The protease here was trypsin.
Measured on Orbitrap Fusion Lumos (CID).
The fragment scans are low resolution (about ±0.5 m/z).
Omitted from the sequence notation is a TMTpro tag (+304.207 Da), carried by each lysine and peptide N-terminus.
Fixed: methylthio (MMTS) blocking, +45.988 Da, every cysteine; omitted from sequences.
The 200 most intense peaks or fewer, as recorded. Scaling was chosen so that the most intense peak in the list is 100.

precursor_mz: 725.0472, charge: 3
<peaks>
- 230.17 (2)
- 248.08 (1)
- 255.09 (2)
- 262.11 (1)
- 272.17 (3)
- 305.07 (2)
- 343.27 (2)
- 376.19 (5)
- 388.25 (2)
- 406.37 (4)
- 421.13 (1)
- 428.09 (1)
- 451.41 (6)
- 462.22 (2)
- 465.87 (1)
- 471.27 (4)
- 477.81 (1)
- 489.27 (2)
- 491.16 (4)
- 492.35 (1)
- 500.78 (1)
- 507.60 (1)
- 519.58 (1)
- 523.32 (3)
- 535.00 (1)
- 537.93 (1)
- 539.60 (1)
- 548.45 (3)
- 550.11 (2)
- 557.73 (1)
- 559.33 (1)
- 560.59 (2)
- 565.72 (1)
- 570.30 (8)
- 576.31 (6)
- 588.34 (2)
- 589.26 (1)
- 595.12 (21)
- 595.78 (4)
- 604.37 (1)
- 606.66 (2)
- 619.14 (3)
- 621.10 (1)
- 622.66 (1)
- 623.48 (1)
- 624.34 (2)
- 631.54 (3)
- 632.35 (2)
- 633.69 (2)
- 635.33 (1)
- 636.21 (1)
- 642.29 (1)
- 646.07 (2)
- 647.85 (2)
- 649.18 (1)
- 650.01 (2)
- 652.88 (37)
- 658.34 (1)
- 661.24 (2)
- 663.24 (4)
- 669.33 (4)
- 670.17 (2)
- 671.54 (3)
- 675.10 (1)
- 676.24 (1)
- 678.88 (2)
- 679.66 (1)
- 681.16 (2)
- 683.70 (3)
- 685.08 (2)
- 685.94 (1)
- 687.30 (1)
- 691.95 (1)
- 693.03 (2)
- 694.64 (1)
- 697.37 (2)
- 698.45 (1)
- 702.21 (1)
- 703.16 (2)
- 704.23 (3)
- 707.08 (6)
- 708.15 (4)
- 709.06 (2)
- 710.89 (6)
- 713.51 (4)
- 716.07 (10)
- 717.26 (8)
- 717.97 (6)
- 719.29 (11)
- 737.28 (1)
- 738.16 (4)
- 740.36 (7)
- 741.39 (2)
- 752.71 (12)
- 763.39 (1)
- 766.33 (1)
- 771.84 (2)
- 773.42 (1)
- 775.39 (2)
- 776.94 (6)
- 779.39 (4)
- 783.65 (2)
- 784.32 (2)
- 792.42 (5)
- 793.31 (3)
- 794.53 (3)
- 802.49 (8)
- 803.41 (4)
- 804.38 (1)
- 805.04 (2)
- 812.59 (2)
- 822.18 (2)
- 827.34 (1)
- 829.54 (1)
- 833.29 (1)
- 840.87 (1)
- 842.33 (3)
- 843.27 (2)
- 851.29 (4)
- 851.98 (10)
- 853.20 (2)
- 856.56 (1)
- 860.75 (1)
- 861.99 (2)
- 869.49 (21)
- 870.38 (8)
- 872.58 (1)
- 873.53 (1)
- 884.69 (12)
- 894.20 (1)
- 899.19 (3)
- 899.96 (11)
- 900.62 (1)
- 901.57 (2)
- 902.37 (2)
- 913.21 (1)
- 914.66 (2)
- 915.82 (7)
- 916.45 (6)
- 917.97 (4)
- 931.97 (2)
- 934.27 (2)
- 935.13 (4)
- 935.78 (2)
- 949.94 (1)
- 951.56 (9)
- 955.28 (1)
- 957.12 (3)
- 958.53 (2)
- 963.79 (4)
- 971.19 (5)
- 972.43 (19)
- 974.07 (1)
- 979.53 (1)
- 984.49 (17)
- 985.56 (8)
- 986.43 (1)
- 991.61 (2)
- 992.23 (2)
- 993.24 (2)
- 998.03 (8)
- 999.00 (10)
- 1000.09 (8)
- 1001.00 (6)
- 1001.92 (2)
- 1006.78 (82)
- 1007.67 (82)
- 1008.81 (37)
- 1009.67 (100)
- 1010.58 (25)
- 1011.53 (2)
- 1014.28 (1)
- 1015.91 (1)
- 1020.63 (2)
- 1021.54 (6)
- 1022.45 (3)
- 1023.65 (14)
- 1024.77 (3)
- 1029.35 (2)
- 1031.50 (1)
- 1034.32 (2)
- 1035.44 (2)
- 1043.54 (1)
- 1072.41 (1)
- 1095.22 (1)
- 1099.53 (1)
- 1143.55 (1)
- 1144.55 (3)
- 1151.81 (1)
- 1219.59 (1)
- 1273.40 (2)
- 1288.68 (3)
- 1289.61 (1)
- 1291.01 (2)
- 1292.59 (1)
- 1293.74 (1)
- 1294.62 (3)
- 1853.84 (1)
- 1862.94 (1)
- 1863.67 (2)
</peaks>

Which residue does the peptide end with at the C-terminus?
Arginine [R].

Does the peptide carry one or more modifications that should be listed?
Negative.

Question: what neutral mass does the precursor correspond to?
From (m/z − 1.00728) × 3 we get 2172.120 Da.

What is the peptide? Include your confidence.
TSCKDDEAVVQAPR - 99%

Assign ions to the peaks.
[(255.09, "y2-NH3+"), (272.17, "y2+"), (343.27, "y3+"), (406.37, "b1+"), (471.27, "y4+"), (570.30, "y5+"), (595.12, "b5++"), (652.88, "b6++"), (669.33, "y6+"), (670.17, "y6+ isotope"), (719.29, "prec-H2O+++"), (740.36, "y7+"), (741.39, "y7+ isotope"), (752.71, "b8++"), (802.49, "b9++"), (851.98, "b10++"), (869.49, "y8+"), (870.38, "y8+ isotope"), (884.69, "y13++"), (951.56, "b12++"), (984.49, "y9+"), (985.56, "y9+ isotope")]